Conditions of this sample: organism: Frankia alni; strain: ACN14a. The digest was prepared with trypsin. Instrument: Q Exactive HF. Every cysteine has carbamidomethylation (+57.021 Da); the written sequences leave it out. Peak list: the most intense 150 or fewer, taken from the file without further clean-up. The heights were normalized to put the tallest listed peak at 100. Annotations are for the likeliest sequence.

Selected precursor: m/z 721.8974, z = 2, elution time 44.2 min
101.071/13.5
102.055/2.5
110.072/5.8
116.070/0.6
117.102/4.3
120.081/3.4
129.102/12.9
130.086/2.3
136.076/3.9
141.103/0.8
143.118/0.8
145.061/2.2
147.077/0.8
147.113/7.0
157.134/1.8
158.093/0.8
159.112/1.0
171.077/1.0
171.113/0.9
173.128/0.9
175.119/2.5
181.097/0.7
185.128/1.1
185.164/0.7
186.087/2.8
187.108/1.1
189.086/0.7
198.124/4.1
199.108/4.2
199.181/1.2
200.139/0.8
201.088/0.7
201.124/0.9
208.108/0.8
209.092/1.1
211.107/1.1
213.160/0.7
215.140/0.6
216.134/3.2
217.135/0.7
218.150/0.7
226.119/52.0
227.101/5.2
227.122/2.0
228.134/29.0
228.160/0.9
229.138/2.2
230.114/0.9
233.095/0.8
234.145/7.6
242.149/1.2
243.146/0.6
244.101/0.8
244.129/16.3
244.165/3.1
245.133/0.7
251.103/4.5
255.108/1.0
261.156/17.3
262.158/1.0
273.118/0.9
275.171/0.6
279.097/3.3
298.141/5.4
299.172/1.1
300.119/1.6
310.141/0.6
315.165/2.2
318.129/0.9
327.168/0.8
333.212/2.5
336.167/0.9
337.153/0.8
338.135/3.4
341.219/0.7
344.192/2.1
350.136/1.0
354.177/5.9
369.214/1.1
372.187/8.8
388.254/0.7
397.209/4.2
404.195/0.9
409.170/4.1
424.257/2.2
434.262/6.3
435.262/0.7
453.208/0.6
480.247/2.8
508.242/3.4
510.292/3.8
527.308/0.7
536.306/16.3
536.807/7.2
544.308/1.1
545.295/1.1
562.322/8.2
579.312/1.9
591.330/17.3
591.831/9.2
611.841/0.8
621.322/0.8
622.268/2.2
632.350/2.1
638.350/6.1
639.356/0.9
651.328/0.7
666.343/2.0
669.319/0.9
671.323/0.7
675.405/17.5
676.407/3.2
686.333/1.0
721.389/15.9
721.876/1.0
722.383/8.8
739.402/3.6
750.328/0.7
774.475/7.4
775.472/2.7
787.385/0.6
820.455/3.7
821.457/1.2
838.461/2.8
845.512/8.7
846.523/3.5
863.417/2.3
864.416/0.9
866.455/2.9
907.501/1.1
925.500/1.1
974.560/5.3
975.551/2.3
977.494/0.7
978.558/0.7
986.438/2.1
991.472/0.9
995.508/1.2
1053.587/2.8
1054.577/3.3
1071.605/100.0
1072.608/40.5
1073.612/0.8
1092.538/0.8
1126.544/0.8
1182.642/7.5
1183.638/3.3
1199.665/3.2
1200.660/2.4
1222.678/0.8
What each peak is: none
Best match: no peptide assigned
Precursor neutral mass: 1441.780 Da